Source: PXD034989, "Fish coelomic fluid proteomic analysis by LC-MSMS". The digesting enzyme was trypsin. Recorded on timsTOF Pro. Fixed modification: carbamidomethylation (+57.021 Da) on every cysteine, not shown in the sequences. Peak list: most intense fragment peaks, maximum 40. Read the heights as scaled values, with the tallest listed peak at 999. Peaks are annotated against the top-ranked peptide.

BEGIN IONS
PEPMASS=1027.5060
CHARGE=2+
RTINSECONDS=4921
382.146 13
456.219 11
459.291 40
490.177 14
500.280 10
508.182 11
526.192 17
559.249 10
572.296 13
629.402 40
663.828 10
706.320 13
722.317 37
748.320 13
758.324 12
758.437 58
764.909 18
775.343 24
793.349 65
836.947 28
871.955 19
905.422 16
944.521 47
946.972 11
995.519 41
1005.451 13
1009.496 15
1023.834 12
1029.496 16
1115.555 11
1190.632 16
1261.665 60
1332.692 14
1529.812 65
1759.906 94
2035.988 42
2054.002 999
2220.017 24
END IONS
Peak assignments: 459.291 (y4), 629.402 (y6 +GL), 758.437 (y7 +E), 944.521 (y8 +W), 1190.632 (y10 +M[Oxidation]V), 1261.665 (y11 +A), 1332.692 (y12 +A), 764.909 (y14^2 +PV), 836.947 (y16^2 +SG), 1759.906 (y17 +S), 382.146 (b3 +YMS), 526.192 (b5 +SG), 722.317 (b7 +PV), 793.349 (b8 +A), 871.955 (y17-17^2), 508.182 (b5-18), 775.343 (b8-18), 2054.002 (precursor)
Call: YMSSGPVAAM[Oxidation]VWEGLNVVK - 99%
Modified residues: oxidation on M10 | Molecular formula: C92H144N22O27S2 | Mass error: -1.9 ppm | Bonds covered: 10 of 18 | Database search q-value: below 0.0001 | Observed mass: 2052.997 Da | Order not shown by the fragments: Y1-M2, S4-G5, P6-V7, M10-V11, G14-L15, N16-K19